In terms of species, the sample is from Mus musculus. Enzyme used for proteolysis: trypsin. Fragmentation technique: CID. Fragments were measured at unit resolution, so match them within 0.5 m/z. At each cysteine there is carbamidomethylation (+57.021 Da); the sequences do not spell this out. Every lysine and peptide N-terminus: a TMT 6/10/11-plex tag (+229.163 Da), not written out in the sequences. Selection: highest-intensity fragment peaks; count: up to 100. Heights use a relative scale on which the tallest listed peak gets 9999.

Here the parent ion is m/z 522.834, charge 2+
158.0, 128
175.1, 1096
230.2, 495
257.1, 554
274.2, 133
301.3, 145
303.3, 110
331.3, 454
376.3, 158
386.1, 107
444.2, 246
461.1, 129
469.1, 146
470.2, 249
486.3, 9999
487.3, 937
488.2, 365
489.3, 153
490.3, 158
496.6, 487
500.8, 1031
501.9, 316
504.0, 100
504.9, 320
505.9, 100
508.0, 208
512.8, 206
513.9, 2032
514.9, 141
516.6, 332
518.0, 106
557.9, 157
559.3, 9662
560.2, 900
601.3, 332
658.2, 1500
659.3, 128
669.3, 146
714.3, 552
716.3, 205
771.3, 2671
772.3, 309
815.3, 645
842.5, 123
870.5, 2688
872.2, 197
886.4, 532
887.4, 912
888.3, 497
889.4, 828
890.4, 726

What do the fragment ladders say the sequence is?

For precursor m/z 522.834 and charge 2+: neutral mass 1043.653 Da.

y-ion ladder, read starting at the C-terminus, from H2O plus a proton (19.018):
y1 175.1: +156.1 = R
y2 274.2: +99.1 = V
y4 486.3: +212.1 = a mass that would fit D + P, or L/I + V
y5 601.3: +115.0 = D
y6 714.3: +113.0 = L/I
Interval from the last y ion to the full peptide (MH+): 330.4 = T with the terminal +229.16

From the N-terminus, the b series, with one proton (1.007) as its origin:
b1 331.3: +330.3 = T with the terminal +229.16
b2 444.2: +112.9 = L/I
b3 559.3: +115.1 = D
b4 658.2: +98.9 = V
b5 771.3: +113.1 = L/I
b6 870.5: +99.2 = V
Delta (MH+ - H2O - last b): 156.2 = R

The match is the peptide TIDVIVR. Its calculated mass is 1043.654 Da. The ladders do not distinguish L from I.

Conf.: near certain
Labelled peaks: 175.1 = y(1); 257.1 = y(2)-NH3; 274.2 = y(2); 331.3 = b(1); 444.2 = b(2); 486.3 = y(4); 487.3 = y(4) 13C; 513.9 = prec-H2O++; 559.3 = b(3); 560.2 = b(3) 13C; 601.3 = y(5); 658.2 = b(4); 659.3 = b(4) 13C; 714.3 = y(6); 771.3 = b(5); 772.3 = b(5) 13C; 870.5 = b(6)